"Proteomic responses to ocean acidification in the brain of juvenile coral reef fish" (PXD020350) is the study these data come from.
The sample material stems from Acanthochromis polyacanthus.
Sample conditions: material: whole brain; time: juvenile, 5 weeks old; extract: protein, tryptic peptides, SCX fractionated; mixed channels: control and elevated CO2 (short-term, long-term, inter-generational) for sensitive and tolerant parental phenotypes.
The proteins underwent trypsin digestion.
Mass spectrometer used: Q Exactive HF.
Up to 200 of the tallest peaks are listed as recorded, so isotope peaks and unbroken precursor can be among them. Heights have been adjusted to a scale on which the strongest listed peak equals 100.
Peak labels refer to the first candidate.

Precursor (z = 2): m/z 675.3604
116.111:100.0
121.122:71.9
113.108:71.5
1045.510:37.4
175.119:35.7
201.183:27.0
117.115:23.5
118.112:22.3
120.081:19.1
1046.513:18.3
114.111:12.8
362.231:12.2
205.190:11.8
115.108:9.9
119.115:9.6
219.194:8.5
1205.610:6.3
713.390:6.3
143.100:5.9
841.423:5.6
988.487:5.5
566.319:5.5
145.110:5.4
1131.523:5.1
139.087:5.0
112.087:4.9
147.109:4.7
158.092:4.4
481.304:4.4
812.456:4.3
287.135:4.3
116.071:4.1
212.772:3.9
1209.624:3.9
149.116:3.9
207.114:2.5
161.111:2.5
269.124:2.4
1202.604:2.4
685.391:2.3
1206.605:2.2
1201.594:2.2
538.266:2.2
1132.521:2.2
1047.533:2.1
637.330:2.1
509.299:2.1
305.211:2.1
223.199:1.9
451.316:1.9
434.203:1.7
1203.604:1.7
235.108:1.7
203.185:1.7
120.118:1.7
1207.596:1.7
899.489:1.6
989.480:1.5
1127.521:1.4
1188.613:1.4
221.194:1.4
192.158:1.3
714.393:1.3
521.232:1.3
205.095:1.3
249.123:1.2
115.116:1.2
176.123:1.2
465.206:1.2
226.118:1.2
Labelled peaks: 175.119 [y1 +R], 538.266 [y4 +SFE], 637.330 [y5 +V], 841.423 [y7 +GF], 988.487 [y8 +F], 362.231 [b1 +[iTRAQ8plex]-G], 509.299 [b2 +F], 566.319 [b3 +G], 713.390 [b4 +F], 812.456 [b5 +V], 899.489 [b6 +S], 158.092 [y1-NH3], 287.135 [y2-NH3], 434.203 [y3-NH3], 521.232 [y4-NH3], 481.304 [a2], 685.391 [a4], 112.087 [R-NH3 immonium], 305.211 [intact tag], 113.108 [reporter ion], 114.111 [reporter ion], 115.108 [reporter ion], 115.116 [reporter ion], 116.111 [reporter ion], 117.115 [reporter ion], 118.112 [reporter ion], 119.115 [reporter ion], 120.118 [reporter ion], 121.122 [reporter ion], 176.123 [y1 M+1], 714.393 [b4 M+1]
Best match: [iTRAQ8plex]-GFGFVSFER, firm
Modified residues: an iTRAQ 8-plex tag on the N-terminus
Monoisotopic mass: 1348.7082 Da
Share of listed intensity explained: 67%
Bonds covered: 7 of 8
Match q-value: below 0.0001
Precursor neutral mass: 1348.706 Da
Stretches of unproven order: F7-E8